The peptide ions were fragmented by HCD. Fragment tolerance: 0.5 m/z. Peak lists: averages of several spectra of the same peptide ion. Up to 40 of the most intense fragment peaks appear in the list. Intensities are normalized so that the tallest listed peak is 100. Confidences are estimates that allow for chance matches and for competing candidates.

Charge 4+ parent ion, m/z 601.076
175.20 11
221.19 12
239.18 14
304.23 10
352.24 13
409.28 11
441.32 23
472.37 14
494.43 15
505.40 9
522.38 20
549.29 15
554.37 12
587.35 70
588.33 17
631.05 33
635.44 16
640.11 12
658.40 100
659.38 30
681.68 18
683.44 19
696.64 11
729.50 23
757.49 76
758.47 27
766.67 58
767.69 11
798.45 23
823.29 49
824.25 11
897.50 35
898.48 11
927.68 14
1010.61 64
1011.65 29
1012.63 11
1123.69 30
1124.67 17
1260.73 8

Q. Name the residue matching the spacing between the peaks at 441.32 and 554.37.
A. Subtraction gives 113.05, which matches the residue mass of leucine or isoleucine (L/I) (113.08).

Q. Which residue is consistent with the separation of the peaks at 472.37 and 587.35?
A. That is a gap of 114.98, so it matches aspartate (D) (residue mass 115.03).

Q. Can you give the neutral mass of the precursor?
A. 2400.275 Da, obtained as 4 × (m/z − 1.00728).

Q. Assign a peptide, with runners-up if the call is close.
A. RSLDDAVLGITHIIVDEIHER [99%]

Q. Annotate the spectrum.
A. 175.20 (y1), 221.19 (y3^2+), 304.23 (y2), 441.32 (y3), 472.37 (b4), 549.29 (y14^3+), 554.37 (y4), 587.35 (b5), 588.33 (b5 isotope), 631.05 (y10^2+), 640.11 (b12^2+), 658.40 (b6), 659.38 (b6 isotope), 681.68 (y11^2+), 683.44 (y5), 696.64 (b13^2+), 757.49 (b7), 758.47 (b7 isotope), 766.67 (y13^2+), 798.45 (y6), 823.29 (y14^2+), 897.50 (y7), 898.48 (y7 isotope), 927.68 (b9), 1010.61 (y8), 1011.65 (y8 isotope), 1123.69 (y9), 1124.67 (y9 isotope), 1260.73 (y10)

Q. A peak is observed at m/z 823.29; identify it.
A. Assignment for m/z 823.29: y14^2+, i.e. the last 14 residues (LGITHIIVDEIHER), charge 2+.

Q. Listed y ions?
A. y1, y2, y3, y4, y5, y6, y7, y8, y9, y10, y11, y13 and y14.